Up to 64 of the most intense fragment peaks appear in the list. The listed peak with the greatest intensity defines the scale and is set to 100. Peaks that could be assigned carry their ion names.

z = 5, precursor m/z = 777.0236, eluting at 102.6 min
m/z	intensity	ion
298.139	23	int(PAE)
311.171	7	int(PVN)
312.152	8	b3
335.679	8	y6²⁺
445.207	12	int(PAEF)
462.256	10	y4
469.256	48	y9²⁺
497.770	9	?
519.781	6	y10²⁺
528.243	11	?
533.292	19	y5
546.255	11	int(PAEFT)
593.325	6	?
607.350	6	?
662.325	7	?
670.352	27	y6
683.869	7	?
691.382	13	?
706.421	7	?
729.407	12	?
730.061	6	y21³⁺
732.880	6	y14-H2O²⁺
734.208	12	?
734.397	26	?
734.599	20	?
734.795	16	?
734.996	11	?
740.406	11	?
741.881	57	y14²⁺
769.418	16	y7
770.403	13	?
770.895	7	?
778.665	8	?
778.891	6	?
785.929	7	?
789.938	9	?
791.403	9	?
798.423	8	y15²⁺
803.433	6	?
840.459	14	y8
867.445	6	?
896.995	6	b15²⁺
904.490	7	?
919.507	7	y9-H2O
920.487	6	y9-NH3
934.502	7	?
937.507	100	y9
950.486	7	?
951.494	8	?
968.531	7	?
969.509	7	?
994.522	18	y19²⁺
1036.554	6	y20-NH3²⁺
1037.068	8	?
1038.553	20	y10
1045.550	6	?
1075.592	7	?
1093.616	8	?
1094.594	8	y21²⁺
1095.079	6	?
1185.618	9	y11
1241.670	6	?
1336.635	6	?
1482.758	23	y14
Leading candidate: VDPVNFKLLSH(+57.02)C(+57.02)LLVTLAAHLPAEFTPAVHASLDK
Estimated probability: 0.15
Other contenders: VDPVNFK(+57.02)LLSHC(+57.02)LLVTLAAHLPAEFTPAVHASLDK (confidence 0.15); (+57.02)-VDPVNFKLLSHC(+57.02)LLVTLAAHLPAEFTPAVHASLDK (confidence 0.05); something else (confidence 0.65)
Positional isomers that this scan does not fully resolve.
Measured neutral mass: 3880.082 Da

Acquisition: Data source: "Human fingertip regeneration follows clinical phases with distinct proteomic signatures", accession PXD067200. The biological source of the sample is Homo sapiens. Sample conditions: material: wound fluid; clinical group: fingertip amputation wound; treatment: silicone finger cap. The protease here was trypsin. MS used: Q Exactive HF.